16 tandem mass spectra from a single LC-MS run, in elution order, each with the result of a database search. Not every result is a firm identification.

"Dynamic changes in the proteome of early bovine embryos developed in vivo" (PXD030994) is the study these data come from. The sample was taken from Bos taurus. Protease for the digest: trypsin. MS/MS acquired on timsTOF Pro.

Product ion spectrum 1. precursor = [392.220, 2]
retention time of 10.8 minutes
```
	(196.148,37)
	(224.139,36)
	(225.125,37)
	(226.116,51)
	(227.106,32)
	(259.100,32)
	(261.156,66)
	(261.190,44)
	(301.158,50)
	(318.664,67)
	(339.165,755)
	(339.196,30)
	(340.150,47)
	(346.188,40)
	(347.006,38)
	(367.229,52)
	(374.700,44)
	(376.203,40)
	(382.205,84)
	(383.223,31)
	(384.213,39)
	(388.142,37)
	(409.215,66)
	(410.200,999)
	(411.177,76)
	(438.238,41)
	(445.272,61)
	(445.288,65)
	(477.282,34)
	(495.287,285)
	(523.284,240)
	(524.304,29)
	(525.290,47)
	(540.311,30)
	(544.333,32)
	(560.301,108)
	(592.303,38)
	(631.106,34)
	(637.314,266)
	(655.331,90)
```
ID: no reliable match

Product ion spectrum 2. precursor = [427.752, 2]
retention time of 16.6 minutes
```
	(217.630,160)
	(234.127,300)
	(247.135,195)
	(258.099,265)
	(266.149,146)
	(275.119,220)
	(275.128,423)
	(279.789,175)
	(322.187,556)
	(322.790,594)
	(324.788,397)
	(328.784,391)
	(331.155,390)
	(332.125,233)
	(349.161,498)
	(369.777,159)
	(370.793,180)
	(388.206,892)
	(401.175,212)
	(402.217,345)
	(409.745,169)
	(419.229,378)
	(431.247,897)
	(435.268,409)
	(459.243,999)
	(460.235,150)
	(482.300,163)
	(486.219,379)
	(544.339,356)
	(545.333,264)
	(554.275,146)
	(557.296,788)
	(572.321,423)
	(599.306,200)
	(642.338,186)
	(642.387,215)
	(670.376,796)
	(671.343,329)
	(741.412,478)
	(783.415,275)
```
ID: unknown

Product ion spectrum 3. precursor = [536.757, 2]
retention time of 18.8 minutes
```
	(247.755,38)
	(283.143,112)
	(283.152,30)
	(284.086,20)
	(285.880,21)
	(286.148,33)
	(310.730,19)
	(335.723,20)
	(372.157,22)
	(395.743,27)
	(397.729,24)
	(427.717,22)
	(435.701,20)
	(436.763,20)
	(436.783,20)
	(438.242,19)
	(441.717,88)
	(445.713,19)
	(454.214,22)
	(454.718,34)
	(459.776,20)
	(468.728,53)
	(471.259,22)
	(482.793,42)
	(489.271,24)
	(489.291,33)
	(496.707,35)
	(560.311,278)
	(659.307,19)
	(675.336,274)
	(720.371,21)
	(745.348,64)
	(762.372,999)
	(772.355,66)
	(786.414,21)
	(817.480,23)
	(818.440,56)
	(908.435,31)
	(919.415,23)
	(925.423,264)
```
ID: FYSDASVQR (prob. 99%)
Mods: none
Molecular formula: C47H69N13O16
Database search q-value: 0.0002
Source protein: Metalloendopeptidase (TLL2, F1MF35)
Position in protein: 875-883
Residues the ladder does not order: S6-R9
Ions assigned:
ion	m/z
a2	283.143
y2-NH3	286.148
y8-H2O^2+	454.214
y8-NH3^2+	454.718
y4-H2O	471.259
y4	489.271
y5	560.311
y6	675.336
y7-NH3	745.348
y7	762.372
y8	925.423

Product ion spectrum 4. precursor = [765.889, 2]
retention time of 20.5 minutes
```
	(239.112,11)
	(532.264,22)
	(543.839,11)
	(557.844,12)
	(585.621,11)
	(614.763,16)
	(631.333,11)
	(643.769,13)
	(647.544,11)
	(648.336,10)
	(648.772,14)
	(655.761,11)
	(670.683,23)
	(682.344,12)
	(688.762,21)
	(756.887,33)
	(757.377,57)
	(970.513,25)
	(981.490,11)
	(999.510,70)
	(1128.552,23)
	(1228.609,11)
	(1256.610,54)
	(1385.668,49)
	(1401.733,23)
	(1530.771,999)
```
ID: EATELREAVEQQK (prob. 90%)
Mods: none
Molecular formula: C63H107N19O25
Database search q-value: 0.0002
Source protein: Ribosome binding protein 1 (RRBP1, F1MDC1)
Position in protein: 1151-1163
Residues the ladder does not order: A2-V9, Q12-K13
Ions assigned:
ion	m/z
b6-H2O	682.344
precursor-H2O^2+	756.887
precursor-NH3^2+	757.377
b9-H2O	981.490
b9	999.510
b10	1128.552
a11	1228.609
b11	1256.610
y12	1401.733
precursor	1530.771

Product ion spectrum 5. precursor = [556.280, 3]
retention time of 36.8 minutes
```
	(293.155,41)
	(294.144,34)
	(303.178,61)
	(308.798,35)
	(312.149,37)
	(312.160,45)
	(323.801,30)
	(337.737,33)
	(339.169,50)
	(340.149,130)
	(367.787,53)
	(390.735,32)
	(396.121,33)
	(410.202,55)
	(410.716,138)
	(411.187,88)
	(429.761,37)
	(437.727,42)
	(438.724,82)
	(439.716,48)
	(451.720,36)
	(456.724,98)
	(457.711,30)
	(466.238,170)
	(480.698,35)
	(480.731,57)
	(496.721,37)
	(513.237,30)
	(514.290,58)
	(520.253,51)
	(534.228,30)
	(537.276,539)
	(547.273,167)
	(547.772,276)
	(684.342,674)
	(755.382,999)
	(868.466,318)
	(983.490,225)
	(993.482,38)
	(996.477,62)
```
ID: not identified

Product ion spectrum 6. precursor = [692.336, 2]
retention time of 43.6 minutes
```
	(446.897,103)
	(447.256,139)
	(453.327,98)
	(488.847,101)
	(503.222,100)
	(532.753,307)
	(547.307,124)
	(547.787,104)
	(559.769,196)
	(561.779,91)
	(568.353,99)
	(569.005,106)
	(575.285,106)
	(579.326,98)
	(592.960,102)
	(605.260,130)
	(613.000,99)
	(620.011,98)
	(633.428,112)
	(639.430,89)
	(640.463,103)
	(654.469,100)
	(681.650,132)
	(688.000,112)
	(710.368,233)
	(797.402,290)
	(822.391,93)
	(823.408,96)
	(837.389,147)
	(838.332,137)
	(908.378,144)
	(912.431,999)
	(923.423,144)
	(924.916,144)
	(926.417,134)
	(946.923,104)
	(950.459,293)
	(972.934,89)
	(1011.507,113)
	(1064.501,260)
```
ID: no confident match

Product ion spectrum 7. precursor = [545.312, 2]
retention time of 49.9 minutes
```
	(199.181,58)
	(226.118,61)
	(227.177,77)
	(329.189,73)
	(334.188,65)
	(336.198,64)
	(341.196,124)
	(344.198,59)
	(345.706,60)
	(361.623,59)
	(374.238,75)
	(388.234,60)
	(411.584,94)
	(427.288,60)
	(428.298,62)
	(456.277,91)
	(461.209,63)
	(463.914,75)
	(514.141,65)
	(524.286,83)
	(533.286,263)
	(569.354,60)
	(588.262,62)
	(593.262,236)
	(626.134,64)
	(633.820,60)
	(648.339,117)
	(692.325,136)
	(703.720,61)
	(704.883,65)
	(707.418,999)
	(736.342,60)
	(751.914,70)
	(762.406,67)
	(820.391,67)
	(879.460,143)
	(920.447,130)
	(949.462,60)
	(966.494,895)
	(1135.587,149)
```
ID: unknown

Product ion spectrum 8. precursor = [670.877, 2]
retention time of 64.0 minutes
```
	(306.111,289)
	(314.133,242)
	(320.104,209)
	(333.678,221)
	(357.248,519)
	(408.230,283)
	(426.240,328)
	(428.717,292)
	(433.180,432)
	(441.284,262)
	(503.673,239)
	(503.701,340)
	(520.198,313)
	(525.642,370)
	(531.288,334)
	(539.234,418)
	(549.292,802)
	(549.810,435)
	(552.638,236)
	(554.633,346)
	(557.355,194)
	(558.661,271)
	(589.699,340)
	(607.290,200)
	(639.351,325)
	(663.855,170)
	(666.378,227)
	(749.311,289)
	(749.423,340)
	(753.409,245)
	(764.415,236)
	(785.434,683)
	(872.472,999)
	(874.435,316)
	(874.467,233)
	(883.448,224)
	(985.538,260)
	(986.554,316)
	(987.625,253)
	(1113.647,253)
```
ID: INQLSELADPLK (prob. 90%)
Mods: none
Molecular formula: C59H101N15O20
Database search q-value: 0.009
Source protein: Structural maintenance of chromosomes 6 (SMC6, A0ABI0P0S7)
Position in protein: 794-805
Residues the ladder does not order: I1-Q3, E6-D9, P10-K12
Ions assigned:
ion	m/z
y3	357.248
y7	785.434
y8	872.472
y9	985.538

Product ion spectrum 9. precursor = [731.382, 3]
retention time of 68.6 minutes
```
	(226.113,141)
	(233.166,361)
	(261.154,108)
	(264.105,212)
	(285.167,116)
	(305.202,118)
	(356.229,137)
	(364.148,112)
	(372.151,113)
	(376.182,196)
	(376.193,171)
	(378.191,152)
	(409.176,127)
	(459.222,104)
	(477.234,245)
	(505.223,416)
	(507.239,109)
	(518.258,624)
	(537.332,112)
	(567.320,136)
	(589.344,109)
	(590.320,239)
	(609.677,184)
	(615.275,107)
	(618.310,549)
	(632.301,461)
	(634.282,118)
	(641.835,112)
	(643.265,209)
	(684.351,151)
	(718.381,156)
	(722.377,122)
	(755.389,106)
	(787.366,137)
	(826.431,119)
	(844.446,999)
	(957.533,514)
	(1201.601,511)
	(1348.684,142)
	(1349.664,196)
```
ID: no reliable match

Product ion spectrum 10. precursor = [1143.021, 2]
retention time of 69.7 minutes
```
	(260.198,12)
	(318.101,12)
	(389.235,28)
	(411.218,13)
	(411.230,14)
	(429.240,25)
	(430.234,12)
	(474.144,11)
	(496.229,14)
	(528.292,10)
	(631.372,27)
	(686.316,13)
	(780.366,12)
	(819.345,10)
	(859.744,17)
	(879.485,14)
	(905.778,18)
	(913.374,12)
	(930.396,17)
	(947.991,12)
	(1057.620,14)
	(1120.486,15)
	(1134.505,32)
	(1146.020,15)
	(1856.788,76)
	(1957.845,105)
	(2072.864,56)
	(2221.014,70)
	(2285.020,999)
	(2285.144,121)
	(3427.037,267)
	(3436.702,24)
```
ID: IVDTPC[Carbamidomethyl]NEM[Oxidation]NTDTFLEEIK (prob. 90%)
Mods: carbamidomethylation on C6 and oxidation on M9
Molecular formula: C96H153N23O37S2
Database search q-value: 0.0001
Source protein: Probable aminopeptidase NPEPL1 (NPEPL1, A0AAF6DME4)
Position in protein: 184-202
Residues the ladder does not order: I1-V2, P5-C6, N7-D12, T13-F14, L15-E16, I18-K19
Ions assigned:
ion	m/z
y2	260.198
y3	389.235
b4-H2O	411.218
b4	429.240
y5	631.372
b6	686.316
y7	879.485
precursor-NH3^2+	1134.505
y15	1856.788
y16	1957.845
y17	2072.864
precursor	2285.020

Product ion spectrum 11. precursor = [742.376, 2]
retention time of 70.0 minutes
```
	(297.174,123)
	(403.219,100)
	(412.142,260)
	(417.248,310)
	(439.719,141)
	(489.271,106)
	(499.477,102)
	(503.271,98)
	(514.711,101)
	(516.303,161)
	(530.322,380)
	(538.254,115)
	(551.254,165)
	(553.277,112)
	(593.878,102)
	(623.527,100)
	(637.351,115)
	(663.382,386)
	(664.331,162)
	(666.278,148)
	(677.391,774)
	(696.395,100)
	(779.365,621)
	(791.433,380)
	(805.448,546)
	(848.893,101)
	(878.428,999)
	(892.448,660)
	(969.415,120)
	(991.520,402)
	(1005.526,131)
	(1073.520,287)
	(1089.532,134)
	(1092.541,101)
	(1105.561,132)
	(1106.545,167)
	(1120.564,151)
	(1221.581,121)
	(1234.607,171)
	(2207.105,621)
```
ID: no peptide assigned

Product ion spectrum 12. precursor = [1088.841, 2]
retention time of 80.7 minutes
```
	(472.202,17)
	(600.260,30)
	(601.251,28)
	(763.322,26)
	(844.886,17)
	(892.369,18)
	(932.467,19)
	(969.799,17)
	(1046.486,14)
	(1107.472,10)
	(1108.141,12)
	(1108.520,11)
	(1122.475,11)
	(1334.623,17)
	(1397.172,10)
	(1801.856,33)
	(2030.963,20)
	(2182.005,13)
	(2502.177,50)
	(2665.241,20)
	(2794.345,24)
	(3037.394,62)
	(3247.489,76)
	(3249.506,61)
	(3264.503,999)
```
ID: not identified

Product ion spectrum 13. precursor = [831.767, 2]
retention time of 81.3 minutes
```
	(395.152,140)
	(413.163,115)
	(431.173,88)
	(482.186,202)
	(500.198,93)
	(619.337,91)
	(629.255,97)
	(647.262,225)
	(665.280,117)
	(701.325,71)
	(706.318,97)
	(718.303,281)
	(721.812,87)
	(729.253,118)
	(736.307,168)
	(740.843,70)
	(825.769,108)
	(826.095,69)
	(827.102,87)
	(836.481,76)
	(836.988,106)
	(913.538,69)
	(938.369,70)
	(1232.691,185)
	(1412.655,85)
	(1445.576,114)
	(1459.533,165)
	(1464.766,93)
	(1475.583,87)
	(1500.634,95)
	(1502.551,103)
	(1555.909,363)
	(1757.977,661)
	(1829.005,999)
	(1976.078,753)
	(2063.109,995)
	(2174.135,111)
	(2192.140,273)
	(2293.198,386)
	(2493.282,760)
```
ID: unidentified

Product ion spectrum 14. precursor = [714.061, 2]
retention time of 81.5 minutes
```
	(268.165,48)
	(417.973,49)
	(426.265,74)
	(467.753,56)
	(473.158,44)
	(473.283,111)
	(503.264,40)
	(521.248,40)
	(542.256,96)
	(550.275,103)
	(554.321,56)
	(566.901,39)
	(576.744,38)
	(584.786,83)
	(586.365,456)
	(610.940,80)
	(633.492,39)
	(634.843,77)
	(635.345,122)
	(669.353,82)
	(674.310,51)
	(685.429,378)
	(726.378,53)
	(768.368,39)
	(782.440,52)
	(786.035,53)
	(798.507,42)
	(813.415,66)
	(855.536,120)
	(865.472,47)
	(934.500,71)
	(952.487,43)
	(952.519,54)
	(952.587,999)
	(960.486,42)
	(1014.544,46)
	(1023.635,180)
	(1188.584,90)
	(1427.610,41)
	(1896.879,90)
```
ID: none found

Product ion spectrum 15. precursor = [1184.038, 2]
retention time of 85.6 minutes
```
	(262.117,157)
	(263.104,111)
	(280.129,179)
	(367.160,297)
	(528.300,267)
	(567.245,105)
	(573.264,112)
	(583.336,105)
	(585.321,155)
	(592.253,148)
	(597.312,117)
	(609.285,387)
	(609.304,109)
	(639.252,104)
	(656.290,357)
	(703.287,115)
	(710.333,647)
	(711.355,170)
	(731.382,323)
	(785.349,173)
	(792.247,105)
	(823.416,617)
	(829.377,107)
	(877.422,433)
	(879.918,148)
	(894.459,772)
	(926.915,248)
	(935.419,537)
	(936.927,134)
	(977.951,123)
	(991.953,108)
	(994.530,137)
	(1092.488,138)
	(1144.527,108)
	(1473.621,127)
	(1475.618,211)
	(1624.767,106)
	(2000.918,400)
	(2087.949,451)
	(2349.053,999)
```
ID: QTPEEASGTEEGSAVALTELSNF (prob. 90%)
Mods: none
Molecular formula: C99H155N25O42
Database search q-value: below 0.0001
Source protein: Retinoic acid receptor responder (Tazarotene induced) 1 (RARRES1, Q0P5D6)
Position in protein: 267-289
Residues the ladder does not order: Q1-A6, G8-V15, E19-L20, N22-F23
Ions assigned:
ion	m/z
y2-H2O	262.117
y2-NH3	263.104
y2	280.129
y3	367.160
b5-H2O	567.245
y5-NH3	592.253
y5	609.285
b6-NH3	639.252
b6	656.290
y6	710.333
y7	823.416
y8-NH3	877.422
y8	894.459
b15	1473.621
y16	1624.767
b20	2000.918
b21	2087.949

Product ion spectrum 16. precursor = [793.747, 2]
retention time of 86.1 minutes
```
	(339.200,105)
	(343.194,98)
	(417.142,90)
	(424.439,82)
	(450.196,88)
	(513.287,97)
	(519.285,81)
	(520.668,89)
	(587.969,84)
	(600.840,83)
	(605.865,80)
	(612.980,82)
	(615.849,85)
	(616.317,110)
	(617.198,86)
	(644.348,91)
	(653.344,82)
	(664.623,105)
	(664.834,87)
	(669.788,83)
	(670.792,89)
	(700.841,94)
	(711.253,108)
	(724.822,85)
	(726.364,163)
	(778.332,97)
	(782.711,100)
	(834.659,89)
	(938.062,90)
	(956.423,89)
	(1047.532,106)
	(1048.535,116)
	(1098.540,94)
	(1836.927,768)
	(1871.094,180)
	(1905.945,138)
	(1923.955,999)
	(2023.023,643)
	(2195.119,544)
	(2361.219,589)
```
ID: unassigned